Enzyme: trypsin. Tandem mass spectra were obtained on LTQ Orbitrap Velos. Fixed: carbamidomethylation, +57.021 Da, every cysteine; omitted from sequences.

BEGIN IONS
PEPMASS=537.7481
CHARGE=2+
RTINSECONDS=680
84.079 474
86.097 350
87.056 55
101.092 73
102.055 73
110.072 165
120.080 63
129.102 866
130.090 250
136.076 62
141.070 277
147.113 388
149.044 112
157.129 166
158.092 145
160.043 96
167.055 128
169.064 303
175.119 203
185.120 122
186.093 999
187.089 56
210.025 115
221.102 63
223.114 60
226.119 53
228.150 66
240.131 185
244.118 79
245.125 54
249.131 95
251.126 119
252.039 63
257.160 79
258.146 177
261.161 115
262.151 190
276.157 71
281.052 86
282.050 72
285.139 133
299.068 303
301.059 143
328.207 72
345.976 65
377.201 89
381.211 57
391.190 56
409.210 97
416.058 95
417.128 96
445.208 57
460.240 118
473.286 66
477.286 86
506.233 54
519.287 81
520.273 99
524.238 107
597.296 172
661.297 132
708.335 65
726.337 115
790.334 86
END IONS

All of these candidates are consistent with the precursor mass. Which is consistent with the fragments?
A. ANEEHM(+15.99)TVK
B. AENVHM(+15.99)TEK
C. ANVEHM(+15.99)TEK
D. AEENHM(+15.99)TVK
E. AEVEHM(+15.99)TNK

Option C.

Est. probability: 99%
Fragment ions:
84.079: Imm-K-NH3
87.056: Imm-N
102.055: Imm-E
110.072: Imm-H
129.102: y1-H2O
147.113: y1
158.092: a2
257.160: a3
258.146: y2-H2O
276.157: y2
377.201: y3
445.208: y7++
460.240: y4-CH4SO
524.238: y4
597.296: y5-CH4SO
661.297: y5
726.337: y6-CH4SO
790.334: y6